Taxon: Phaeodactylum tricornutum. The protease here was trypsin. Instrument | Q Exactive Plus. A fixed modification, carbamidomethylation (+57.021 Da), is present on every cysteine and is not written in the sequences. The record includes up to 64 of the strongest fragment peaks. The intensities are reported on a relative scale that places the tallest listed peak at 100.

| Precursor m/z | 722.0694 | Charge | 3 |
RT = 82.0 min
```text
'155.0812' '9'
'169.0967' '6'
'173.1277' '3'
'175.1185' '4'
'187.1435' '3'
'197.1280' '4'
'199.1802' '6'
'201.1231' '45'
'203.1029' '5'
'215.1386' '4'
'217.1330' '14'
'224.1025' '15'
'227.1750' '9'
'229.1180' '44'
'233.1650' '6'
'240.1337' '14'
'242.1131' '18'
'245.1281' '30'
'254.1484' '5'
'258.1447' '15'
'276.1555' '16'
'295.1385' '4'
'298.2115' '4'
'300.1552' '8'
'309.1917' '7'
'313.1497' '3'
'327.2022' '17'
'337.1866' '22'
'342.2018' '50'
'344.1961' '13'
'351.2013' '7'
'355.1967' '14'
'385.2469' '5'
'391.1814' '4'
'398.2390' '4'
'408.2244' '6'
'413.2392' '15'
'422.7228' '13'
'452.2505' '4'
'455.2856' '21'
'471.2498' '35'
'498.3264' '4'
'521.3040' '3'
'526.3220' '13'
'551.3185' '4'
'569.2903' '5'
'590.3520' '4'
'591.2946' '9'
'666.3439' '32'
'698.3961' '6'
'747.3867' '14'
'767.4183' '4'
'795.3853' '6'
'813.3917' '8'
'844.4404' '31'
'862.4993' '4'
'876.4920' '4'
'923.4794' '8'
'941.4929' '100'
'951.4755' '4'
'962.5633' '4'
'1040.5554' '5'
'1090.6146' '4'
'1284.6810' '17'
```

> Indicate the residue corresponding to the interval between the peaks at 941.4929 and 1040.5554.
The gap comes to 99.0625. The residue that fits is valine (V), residue mass 99.0684.

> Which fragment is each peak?
276.1555,y2 +EK
391.1814,y3 +D
591.2946,y5 +TV
747.3867,y7 +GV
844.4404,y8 +P
422.7228,y8(2+)
941.4929,y9 +P
471.2498,y9(2+)
1040.5554,y10 +V
1284.6810,y12 +PF
229.1180,b2 +DI
342.2018,b3 +I
455.2856,b4 +L
526.3220,b5 +A
258.1447,y2-H2O
923.4794,y9-H2O
862.4993,b9-H2O
201.1231,a2
498.3264,a5
155.0812,internal-PG
169.0967,internal-AP
197.1280,internal-VP
199.1802,internal-II-CO
217.1330,internal-PF-CO
224.1025,internal-PGS-H2O
227.1750,internal-II
242.1131,internal-PGS
245.1281,internal-PF
254.1484,internal-PGV
298.2115,internal-ILA
313.1497,internal-APGS
344.1961,internal-PFV
351.2013,internal-VPPG
355.1967,internal-PGSI
452.2505,internal-PGSIP
551.3185,internal-PPGVTV
569.2903,internal-PGVTVD

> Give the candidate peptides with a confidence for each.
{"DIILAPGSIPFVPPGVTVDEK": "confident, 99%"}

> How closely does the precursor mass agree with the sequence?
Error in ppm: +1.7 (calculated m/z 722.0682).